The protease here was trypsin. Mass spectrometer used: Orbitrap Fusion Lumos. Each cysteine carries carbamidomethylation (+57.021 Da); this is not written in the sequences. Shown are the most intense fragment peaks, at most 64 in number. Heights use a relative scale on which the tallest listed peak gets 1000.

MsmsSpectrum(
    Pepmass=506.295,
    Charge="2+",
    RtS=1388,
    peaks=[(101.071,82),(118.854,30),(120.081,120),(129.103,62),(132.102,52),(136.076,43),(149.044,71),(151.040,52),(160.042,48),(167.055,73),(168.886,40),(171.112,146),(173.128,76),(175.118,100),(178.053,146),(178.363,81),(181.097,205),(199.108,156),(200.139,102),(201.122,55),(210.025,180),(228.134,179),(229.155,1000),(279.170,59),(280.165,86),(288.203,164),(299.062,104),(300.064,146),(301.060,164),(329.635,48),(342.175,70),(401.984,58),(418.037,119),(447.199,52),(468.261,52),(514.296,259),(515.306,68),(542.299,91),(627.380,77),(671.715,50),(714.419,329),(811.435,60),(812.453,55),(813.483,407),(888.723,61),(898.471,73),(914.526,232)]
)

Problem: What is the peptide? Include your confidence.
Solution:
1. PTVSLPELR | almost certain

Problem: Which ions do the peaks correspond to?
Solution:
171.112 a2
175.118 y1
181.097 b2-H2O
199.108 b2
280.165 b3-H2O
288.203 y2
514.296 y4
627.380 y5
714.419 y6
813.483 y7
914.526 y8

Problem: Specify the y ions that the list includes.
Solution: y1, y2, y4, y5, y6, y7 and y8.

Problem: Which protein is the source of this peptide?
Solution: Thiosulfate:glutathione sulfurtransferase (TSTD1, Q8NFU3), residues 5 to 13.

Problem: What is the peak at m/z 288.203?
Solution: The peak at m/z 288.203 is the ion y2, which here means the last 2 residues (LR), charge 1+.

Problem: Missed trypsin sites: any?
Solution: No.